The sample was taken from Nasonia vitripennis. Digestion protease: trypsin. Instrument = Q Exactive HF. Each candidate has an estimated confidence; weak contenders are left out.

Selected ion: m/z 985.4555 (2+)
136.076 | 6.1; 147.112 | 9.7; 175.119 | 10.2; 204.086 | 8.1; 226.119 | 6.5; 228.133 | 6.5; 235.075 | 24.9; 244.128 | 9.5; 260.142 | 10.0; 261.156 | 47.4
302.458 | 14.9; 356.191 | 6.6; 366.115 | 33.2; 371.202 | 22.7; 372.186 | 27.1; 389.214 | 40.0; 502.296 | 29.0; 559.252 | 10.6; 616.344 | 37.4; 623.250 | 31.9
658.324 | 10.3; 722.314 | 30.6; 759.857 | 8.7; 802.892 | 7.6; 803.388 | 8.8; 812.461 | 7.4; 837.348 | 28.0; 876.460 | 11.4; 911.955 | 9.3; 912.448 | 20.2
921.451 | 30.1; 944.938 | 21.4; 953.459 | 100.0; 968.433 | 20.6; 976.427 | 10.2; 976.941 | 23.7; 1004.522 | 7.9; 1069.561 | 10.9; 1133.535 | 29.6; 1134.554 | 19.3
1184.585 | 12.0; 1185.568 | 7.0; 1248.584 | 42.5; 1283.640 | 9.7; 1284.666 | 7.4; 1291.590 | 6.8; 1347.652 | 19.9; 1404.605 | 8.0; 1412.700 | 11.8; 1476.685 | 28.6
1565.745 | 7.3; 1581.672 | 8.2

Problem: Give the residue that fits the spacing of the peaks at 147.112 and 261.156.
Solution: The gap is 114.044, which matches asparagine (N), residue mass 114.043.

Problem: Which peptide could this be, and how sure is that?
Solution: M(+15.99)SMKEVDEQM(+15.99)LNIQNK, good

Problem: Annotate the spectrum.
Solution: [(147.11, "y(1)"), (228.13, "int. LN"), (235.08, "b(2)"), (244.13, "y(2)-NH3"), (260.14, "int. MK"), (261.16, "y(2)"), (356.19, "int. NIQ"), (366.12, "b(3)"), (371.20, "y(3)-H2O"), (372.19, "y(3)-NH3"), (389.21, "y(3)"), (502.30, "y(4)"), (559.25, "b(5)-CH4SO"), (616.34, "y(5)"), (623.25, "b(5)"), (658.32, "b(6)-CH4SO"), (722.31, "b(6)"), (802.89, "y(13)++"), (803.39, "y(13)++ M+1"), (812.46, "y(7)-CH4SO"), (837.35, "b(7)"), (876.46, "y(7)"), (953.46, "parent-CH4SO++"), (976.94, "parent-NH3++"), (1004.52, "y(8)"), (1069.56, "y(9)-CH4SO"), (1184.59, "y(10)-CH4SO"), (1248.58, "y(10)"), (1347.65, "y(11)"), (1404.61, "b(12)-CH4SO"), (1412.70, "y(12)-CH4SO"), (1476.69, "y(12)"), (1581.67, "b(13)")]

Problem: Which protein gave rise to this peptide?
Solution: Tubulin beta chain (A0A7M7QCZ5), residues 321 to 336; it is shared, with other genes numbering 1.

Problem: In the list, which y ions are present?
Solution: y1, y2, y3, y4, y5, y7, y8, y10, y11, y12 and y13.